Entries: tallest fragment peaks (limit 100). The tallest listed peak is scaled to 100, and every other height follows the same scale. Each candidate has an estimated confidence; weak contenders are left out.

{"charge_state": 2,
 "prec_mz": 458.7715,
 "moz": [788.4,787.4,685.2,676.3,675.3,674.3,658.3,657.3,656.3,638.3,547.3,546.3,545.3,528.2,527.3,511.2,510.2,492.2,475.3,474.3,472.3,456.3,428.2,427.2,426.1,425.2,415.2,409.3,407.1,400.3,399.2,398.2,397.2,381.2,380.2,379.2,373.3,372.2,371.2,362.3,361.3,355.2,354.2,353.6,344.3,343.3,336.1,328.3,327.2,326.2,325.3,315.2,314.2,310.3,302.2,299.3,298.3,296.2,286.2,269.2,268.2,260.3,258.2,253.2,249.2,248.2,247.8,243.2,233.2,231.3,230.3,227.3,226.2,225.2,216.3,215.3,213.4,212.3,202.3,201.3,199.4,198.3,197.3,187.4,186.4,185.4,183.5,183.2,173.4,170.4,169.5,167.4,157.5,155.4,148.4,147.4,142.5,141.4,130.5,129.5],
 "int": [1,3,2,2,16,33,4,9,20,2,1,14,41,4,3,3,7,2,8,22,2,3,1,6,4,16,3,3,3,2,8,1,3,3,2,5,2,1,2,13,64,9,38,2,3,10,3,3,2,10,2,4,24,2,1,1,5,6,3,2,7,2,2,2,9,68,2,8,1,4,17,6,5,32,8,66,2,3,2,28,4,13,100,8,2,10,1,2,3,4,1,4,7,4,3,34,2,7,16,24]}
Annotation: [(248.2, "y2"), (361.3, "y3"), (474.3, "y4"), (545.3, "y5"), (674.3, "y6"), (787.4, "y7"), (243.2, "b2"), (230.3, "y2-H2O"), (343.3, "y3-H2O"), (456.3, "y4-H2O"), (527.3, "y5-H2O"), (656.3, "y6-H2O"), (225.2, "b2-H2O"), (354.2, "b3-H2O"), (425.2, "b4-H2O"), (215.3, "a2"), (355.2, "b3-H2O M+1"), (362.3, "y3 M+1"), (426.1, "b4-H2O M+1"), (475.3, "y4 M+1"), (546.3, "y5 M+1"), (657.3, "y6-H2O M+1"), (675.3, "y6 M+1"), (788.4, "y7 M+1")]
Top hit: ELEAILTK [99%]
PTMs: none; Elemental formula: C41H73N9O14; Calculated mass: 915.5277 Da; Error: +0.8 ppm; Matched intensity: 52%; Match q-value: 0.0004; Protein match: 6-phosphogluconate dehydrogenase, decarboxylating (Tery_1834, Q114I4); Observed mass: 915.528 Da; Order taken from the database: T7-K8

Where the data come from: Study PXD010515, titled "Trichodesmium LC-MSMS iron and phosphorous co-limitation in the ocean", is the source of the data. The sample is from Trichodesmium erythraeum IMS101. The sample: strain: IMS101. The sample was digested using trypsin. Instrument: Orbitrap Fusion. Low-resolution MS/MS; allow 0.5 m/z on fragment masses.